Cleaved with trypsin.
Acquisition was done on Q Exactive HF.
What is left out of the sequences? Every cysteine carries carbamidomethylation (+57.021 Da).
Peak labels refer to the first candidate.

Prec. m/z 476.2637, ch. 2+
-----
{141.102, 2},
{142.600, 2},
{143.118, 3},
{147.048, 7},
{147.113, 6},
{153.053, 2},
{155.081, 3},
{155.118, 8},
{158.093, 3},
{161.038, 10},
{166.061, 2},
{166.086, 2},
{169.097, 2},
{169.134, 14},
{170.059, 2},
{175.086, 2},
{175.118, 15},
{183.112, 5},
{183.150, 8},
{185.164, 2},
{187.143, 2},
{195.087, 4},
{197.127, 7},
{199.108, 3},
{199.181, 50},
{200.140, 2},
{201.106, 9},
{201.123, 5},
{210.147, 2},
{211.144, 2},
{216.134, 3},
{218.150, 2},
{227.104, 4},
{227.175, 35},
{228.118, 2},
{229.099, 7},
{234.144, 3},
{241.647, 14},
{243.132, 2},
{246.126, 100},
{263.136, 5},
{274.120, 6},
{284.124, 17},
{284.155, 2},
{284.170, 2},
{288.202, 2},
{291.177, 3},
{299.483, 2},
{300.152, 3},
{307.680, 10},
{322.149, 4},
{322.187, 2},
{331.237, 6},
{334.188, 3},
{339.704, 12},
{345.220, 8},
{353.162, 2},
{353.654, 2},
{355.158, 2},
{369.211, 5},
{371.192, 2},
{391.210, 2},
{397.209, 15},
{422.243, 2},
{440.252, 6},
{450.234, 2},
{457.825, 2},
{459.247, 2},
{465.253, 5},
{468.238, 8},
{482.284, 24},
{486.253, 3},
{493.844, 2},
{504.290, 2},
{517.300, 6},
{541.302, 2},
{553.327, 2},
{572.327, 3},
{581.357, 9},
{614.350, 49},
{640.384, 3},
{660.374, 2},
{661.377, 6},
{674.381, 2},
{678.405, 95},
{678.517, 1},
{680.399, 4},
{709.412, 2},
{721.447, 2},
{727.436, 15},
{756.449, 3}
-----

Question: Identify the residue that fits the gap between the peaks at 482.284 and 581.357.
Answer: The gap is 99.073, which matches valine (V), residue mass 99.068.

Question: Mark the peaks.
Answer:
175.12: y(1) +R
288.20: y(2) +I
345.22: y(3) +G
482.28: y(4) +H
241.65: y(4)^2
581.36: y(5) +V
291.18: y(5)^2
678.41: y(6) +P
339.70: y(6)^2
274.12: b(2) +CI
158.09: y(1)-NH3
465.25: y(4)-NH3
661.38: y(6)-NH3
353.16: b(3)-H2O
246.13: a(2)
169.13: int. PV-CO
183.15: int. IP-CO
195.09: int. HG
197.13: int. PV
211.14: int. IP
334.19: int. PVH
391.21: int. PVHG
504.29: int. PVHGI

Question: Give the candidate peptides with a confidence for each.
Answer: CIPVHGIR
Confidence: very strong